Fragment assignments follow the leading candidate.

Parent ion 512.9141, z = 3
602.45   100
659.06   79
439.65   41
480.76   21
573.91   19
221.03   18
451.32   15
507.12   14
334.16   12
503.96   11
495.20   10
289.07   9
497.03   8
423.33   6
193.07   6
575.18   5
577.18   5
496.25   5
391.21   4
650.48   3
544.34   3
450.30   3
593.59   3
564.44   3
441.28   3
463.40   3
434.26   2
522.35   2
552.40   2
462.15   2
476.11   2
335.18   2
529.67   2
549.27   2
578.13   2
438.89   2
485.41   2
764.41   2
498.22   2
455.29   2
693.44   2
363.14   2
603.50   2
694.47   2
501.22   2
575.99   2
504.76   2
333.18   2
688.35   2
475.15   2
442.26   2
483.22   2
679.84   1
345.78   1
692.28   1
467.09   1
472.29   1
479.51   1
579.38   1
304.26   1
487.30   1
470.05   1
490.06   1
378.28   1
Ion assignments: {"451.32": "y1+ +K(+304.21)", "423.33": "y4++ +HQE", "480.76": "y5++ +D", "573.91": "y6++ +W", "602.45": "y7++ +G", "659.06": "y8++ +L", "439.65": "y8+++", "221.03": "b2+ +C(+45.99)A", "334.16": "b3+ +L", "391.21": "b4+ +G", "577.18": "b5+ +W", "289.07": "b5++", "434.26": "y1-NH3+", "193.07": "a2+", "507.12": "prec-H2O+++", "578.13": "b5+ iso1"}
Sequences that fit:
* C(+45.99)ALGWDHQEK(+304.21): confident
Monoisotopic mass: 1535.7186 Da; Bonds covered: 6 of 9; Protein match: Src substrate cortactin (CTTN, Q14247); Protein positions: 246-255; Residues whose order the peaks leave open: C1-A2, H7-E9

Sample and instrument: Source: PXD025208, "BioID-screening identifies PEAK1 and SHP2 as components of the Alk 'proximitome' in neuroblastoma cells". Sample species: Homo sapiens. The sample: strain: neuroblastoma cell line expressing inducible ALK-BirA*; material: cells; extract: streptavidin pull-down of biotinylated proteins. Proteins were subjected to digestion with trypsin. Acquisition details: instrument Orbitrap Fusion Lumos, fragmentation CID. Expect fragment mass errors of up to 0.5 m/z.